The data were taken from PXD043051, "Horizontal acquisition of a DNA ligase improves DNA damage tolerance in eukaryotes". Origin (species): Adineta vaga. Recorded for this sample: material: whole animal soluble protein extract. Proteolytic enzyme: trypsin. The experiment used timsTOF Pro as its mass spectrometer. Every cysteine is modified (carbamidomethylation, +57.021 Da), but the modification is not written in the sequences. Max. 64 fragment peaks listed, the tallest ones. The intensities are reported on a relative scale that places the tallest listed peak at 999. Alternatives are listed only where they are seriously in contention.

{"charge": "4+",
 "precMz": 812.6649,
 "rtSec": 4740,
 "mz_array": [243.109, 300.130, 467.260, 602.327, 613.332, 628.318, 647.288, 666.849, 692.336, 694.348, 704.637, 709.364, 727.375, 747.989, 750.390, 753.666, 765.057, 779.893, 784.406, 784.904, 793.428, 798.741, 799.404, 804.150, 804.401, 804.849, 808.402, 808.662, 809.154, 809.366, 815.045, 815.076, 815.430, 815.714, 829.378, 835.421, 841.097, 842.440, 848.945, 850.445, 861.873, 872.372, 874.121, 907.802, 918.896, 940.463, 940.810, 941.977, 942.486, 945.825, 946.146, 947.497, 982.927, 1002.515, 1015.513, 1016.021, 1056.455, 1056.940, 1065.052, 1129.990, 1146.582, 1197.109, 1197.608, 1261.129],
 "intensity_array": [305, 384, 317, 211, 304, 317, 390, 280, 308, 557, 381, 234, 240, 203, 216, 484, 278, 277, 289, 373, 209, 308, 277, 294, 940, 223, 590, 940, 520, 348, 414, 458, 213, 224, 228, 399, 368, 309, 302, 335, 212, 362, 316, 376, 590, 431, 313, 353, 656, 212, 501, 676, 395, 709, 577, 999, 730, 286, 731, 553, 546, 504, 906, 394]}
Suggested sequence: NQGLNTVQTYVFWNIHEQKPGVLDFSGR
Chance of being right: 99%
Calculated monoisotopic mass: 3246.6210 Da
Precursor mass error: +2.9 ppm
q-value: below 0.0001
Precursor neutral mass: 3246.630 Da
Stretches of unproven order: N1-Q2, N14-H16, Q18-K19, L23-R28
Matched peaks: y17^2 13C at 1016.021, y20^2 13C at 1197.608, y18^2 at 1065.052, y26^3 at 1002.515, y9 at 947.497, y16^2 13C at 942.486, parent-NH3^4 at 808.402, y17^2 at 1015.513, y6 at 694.348, y19^2 at 1146.582, y20^2 at 1197.109, y21^2 at 1261.129, b3 at 300.130, y23^3 at 907.802, y21^3 at 841.097, y16^2 at 941.977, y8 at 850.445, y16^3 at 628.318, y22^3 at 874.121, b2 at 243.109, y15^2 at 848.945, y12^2 at 666.849, b7 at 727.375, b7-H2O at 709.364, y24^3 at 945.825, y11^2 at 602.327, y7 at 793.428